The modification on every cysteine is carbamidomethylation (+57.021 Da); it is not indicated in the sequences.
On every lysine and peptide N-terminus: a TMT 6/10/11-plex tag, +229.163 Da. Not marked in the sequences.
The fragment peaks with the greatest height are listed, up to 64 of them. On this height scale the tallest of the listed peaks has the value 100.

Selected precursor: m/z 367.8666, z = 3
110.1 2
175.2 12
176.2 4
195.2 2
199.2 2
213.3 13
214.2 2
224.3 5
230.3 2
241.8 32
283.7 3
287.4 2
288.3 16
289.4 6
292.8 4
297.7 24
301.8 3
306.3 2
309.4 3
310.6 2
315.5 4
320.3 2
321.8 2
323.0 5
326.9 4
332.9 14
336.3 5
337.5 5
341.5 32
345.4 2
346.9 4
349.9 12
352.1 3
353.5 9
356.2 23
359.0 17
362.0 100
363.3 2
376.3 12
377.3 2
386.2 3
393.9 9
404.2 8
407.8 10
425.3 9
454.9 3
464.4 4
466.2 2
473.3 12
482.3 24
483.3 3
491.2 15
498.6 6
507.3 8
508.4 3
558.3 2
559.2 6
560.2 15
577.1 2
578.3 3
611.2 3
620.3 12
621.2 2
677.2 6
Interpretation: SSSEGHLR (99%)
Modified residues: only the fixed ones
Chemical formula: C42[13C]4H77N14[15N]O16
Calculated mass: 1100.5777 Da
Mass error: +0.2 ppm
Intensity explained: 53%
Protein's organism: Mus musculus
Neutral mass: 1100.578 Da
Residues the ladder does not order: S1-S2
Fragment annotation:
- 110.1: immonium H
- 175.2: y1
- 213.3: y3++
- 241.8: y4++
- 288.3: y2
- 306.3: y5++
- 349.9: y6++
- 362.0: precursor-H2O+++
- 376.3: a2
- 386.2: b2-H2O
- 404.2: b2
- 407.8: b6++
- 425.3: y3
- 473.3: b3-H2O
- 482.3: y4
- 483.3: y4 isotope
- 491.2: b3
- 611.2: y5
- 620.3: b4
- 621.2: b4 isotope

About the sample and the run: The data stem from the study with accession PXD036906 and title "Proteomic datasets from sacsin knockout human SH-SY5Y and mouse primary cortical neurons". Organism of origin: Mus musculus. Protease used: trypsin. Peptides were fragmented with CID. Fragments were measured at unit resolution, so match them within 0.5 m/z.